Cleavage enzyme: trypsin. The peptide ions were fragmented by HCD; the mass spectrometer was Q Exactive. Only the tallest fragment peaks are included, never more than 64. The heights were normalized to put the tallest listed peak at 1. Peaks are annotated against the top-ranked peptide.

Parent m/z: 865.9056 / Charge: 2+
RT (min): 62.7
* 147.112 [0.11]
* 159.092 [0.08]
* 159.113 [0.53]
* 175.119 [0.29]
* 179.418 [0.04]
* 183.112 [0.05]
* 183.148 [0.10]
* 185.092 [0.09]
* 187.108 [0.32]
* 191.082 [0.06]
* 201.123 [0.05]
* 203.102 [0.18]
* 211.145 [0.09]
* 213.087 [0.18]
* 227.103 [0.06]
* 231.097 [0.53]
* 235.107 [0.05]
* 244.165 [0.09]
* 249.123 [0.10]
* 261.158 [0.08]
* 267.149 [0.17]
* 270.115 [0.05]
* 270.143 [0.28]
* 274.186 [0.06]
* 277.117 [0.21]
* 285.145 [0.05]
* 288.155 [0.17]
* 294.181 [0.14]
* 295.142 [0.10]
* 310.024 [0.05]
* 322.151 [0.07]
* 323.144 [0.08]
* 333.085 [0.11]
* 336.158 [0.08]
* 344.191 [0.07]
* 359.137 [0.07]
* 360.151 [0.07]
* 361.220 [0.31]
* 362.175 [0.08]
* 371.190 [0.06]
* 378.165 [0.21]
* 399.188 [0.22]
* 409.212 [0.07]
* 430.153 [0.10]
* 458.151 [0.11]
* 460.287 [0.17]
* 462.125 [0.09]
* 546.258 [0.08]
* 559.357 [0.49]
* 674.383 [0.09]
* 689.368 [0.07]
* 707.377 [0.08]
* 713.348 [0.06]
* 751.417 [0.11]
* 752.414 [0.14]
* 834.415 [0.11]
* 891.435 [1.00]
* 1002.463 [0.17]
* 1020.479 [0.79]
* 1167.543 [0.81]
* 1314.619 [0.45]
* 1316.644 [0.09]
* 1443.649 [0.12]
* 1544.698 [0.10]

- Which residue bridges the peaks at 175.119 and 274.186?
  Here the gap is 99.067, a match for valine (V) with its residue mass of 99.068.

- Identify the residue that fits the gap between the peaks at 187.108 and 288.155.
  The separation is 101.047, consistent with threonine (T) at residue mass 101.048.

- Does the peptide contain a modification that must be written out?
  Yep: carbamidomethylation on C9.

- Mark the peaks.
  175.119: y1+ +R, 274.186: y2+ +V, 361.220: y3+ +S, 460.287: y4+ +V, 559.357: y5+ +V, 674.383: y6+ +D, 834.415: y7+ +C[Carbamidomethyl], 891.435: y8+ +G, 1020.479: y9+ +E, 1167.543: y10+ +F, 1314.619: y11+ +F, 1443.649: y12+ +E, 1544.698: y13+ +T, 187.108: b2+ +SV, 288.155: b3+ +T, 344.191: y3-NH3+, 1002.463: y9-H2O+, 270.143: b3-H2O+, 399.188: b4-H2O+, 546.258: b5-H2O+, 159.113: a2+, 183.112: internal-VT-H2O, 201.123: internal-VT, 203.102: internal-TE-CO, 213.087: internal-TE-H2O, 231.097: internal-TE, 249.123: internal-EF-CO, 267.149: internal-FF-CO, 277.117: internal-EF, 295.142: internal-FF, 333.085: internal-GC[Carbamidomethyl]D, 378.165: internal-TEF, 462.125: internal-EGC[Carbamidomethyl]D

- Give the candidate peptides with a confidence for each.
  {"SVTEFFEGC[Carbamidomethyl]DVVSVR": "high, 99%"}